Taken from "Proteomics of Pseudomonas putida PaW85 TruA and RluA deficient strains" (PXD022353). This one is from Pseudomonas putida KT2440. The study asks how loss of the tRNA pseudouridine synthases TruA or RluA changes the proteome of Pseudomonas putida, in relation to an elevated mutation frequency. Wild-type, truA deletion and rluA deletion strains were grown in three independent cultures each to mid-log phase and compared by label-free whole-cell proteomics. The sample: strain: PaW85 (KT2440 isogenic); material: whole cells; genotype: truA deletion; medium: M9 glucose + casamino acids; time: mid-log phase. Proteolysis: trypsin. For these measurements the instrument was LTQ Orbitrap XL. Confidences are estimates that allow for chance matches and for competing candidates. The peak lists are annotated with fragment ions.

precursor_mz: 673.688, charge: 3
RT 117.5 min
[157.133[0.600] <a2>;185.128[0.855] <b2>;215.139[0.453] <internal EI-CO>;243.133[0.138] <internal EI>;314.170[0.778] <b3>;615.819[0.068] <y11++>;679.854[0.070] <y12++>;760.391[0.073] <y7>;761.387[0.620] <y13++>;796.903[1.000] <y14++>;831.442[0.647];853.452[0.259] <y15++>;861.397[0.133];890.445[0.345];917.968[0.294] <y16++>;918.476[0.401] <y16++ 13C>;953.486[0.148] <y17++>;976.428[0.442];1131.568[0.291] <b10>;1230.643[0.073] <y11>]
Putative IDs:
* LAEIAYQVNEKTENIGAR	near certain, 99%
Modified residues: none
Elemental formula: C87H143N25O30
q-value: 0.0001
Taxon: Pseudomonas putida
Residues the ladder does not order: V8-E10, T12-R18